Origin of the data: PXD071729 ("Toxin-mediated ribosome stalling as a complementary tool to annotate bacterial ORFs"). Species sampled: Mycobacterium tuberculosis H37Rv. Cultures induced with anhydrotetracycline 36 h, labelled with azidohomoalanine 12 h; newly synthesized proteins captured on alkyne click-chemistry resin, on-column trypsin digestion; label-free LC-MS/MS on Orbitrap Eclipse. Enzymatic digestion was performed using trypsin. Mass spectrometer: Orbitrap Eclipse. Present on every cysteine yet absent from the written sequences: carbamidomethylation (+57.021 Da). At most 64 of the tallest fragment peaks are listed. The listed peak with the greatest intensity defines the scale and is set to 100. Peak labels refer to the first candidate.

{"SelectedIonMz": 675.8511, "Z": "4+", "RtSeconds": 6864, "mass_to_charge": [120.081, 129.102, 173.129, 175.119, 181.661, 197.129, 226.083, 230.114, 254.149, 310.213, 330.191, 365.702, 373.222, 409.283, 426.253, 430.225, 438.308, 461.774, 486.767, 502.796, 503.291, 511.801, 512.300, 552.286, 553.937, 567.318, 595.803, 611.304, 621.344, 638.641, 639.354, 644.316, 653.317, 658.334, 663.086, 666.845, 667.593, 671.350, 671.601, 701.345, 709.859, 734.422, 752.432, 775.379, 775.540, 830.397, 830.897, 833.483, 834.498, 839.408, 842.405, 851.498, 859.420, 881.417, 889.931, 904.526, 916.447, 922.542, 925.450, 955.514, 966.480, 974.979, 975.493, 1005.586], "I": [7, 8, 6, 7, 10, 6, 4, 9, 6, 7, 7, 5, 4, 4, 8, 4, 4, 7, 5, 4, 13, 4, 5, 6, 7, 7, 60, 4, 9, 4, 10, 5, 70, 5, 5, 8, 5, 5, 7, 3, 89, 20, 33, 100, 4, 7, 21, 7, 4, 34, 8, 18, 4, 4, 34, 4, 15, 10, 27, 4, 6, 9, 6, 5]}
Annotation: y1 at 175.119; int PV at 197.129; b2-H2O at 226.083; int TQ at 230.114; int PVI at 310.213; y6++ at 365.702; y3 at 373.222; int PVIV at 409.283; b8++ at 426.253; y7++ at 430.225; int KPVI at 438.308; b9++ at 461.774; y8++ at 486.767; b10-H2O++ at 503.291; b10++ at 512.300; y9++ at 552.286; b11-H2O++ at 567.318; y10++ at 595.803; b6-H2O at 621.344; b6 at 639.354; y11-H2O++ at 644.316; y11++ at 653.317; parent-H2O++++ at 671.350; parent-NH3++++ at 671.601; y12-NH3++ at 701.345; y12++ at 709.859; b7-H2O at 734.422; b7 at 752.432; y13++ at 775.379; y14-H2O++ at 830.397; y14-NH3++ at 830.897; b8-H2O at 833.483; y14++ at 839.408; y7-NH3 at 842.405; b8 at 851.498; y15-NH3++ at 881.417; y15++ at 889.931; b9-H2O at 904.526; y16-H2O++ at 916.447; b9 at 922.542; y16++ at 925.450; y17-NH3++ at 966.480; y17++ at 974.979; b10-H2O at 1005.586
Proposed peptide: ENAKPVIVATQMLDSMIENSRPTR
Match probability: 0.99
Modified residues: none
Calculated mass: 2699.3735 Da
Mass error: +0.7 ppm
Matched intensity: 87%
Bond coverage: 15 of 23
Protein: Pyruvate kinase (pyk, P9WKE5)
Position in protein: 267-290
Measured neutral mass: 2699.375 Da
Residues the ladder does not order: E1-V6, N19-R21, P22-T23